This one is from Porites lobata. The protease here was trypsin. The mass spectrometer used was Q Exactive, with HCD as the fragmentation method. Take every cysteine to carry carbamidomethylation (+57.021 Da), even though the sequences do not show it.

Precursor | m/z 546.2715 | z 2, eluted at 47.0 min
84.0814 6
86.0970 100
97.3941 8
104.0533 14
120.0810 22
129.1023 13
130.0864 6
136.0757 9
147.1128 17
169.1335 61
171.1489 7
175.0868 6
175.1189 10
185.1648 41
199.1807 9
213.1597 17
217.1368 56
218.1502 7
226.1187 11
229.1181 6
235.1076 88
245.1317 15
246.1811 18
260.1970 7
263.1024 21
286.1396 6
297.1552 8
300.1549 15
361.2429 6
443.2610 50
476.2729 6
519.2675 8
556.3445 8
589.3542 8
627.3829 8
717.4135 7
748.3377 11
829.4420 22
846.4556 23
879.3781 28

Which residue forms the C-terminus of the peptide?
Residue: lysine (K).

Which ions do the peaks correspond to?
[(147.1128, "y1"), (218.1502, "y2"), (443.2610, "y4"), (556.3445, "y5"), (627.3829, "y6"), (829.4420, "y8"), (263.1024, "b2"), (129.1023, "y1-H2O"), (130.0864, "y1-NH3"), (235.1076, "a2"), (226.1187, "internal-PQ"), (297.1552, "internal-PQA"), (300.1549, "internal-DAL"), (84.0814, "immonium K-NH3"), (86.0970, "immonium L/I"), (120.0810, "immonium F")]

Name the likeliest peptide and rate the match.
DFSDALPQAK - high
Likely interfering peptide: LMEQIDTIK, 2+, precursor 545.80. Ions: b2 245.1317, y2 260.1970, y3 361.2429, y4 476.2729, y5 589.3542, y6 717.4135, y7 846.4556